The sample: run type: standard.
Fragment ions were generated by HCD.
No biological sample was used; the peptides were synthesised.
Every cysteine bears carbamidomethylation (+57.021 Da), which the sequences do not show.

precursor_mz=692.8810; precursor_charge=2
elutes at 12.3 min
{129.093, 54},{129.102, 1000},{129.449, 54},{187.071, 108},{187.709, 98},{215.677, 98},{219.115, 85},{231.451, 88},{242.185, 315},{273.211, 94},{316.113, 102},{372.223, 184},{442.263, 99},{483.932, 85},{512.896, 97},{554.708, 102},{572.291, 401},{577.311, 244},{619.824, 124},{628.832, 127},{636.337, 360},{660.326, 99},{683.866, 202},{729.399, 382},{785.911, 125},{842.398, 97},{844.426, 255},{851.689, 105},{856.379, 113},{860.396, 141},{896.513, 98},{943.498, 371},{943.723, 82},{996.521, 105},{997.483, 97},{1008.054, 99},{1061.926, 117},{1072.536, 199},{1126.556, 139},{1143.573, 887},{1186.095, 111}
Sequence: LKAEVDNRSPQK
Confidence in the match: 99%
Calculated monoisotopic mass: 1383.7470 Da
Precursor mass error: +0.3 ppm
Backbone bonds with an ion: 8 of 11
Order taken from the database: N7-S9, P10-Q11
Annotated peaks:
- y3, 372.223
- y6, 729.399
- y7, 844.426
- y8, 943.498
- y9, 1072.536
- y10, 1143.573
- y10^2, 572.291
- y11^2, 636.337
- b2, 242.185
- b4, 442.263
- b11^2, 619.824
- y1-H2O, 129.102
- y10-NH3, 1126.556